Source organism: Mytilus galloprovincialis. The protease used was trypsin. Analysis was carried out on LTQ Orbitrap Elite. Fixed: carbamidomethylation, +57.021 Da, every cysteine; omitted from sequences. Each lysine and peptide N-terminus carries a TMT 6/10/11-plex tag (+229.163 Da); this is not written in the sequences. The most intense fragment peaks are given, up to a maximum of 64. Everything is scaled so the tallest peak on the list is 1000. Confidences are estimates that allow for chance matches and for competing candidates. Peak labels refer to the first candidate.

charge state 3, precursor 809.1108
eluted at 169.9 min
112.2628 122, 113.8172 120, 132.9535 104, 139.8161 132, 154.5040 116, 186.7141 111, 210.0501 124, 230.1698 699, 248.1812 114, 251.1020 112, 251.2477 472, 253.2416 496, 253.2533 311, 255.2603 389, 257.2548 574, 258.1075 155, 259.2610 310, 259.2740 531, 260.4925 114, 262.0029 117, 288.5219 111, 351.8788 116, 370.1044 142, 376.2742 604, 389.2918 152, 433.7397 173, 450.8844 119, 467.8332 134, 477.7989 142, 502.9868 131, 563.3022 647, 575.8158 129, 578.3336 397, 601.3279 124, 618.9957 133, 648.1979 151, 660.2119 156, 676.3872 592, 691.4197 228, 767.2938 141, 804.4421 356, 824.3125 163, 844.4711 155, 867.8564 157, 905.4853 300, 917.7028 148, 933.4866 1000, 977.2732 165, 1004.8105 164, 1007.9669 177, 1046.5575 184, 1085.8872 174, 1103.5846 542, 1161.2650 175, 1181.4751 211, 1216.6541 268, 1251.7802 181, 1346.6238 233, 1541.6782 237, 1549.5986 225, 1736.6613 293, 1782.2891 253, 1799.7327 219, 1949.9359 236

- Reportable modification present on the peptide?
  None.

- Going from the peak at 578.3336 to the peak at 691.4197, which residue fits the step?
  The spacing of 113.0861 matches leucine or isoleucine (L/I), whose residue mass is 113.0841.

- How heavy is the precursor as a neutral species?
  That works out to 2424.311 Da: (m/z − 1.00728) × 3.

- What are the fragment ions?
  933.4866 -> b6 | 230.1698 -> cleaved tag | 563.3022 -> b3 | 376.2742 -> y1 | 676.3872 -> b4 | 1103.5846 -> b8 | 578.3336 -> y3 | 804.4421 -> b5 | 905.4853 -> a6 | 1216.6541 -> b9 | 691.4197 -> y4 | 1046.5575 -> b7

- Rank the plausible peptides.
  1. AFDIQELGISATASTLSDK (very high, 99%)

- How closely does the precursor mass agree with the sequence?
  Expected m/z 809.1124; deviation -2.0 ppm.

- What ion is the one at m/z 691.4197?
  The peak at m/z 691.4197 belongs to y4, i.e. the last 4 residues (LSDK), charge 1+.

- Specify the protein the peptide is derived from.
  Receptor ligand binding region domain-containing protein (MGAL_10B090622, A0A8B6HC44), residues 653 to 671 (other genes whose proteins hold it: 1).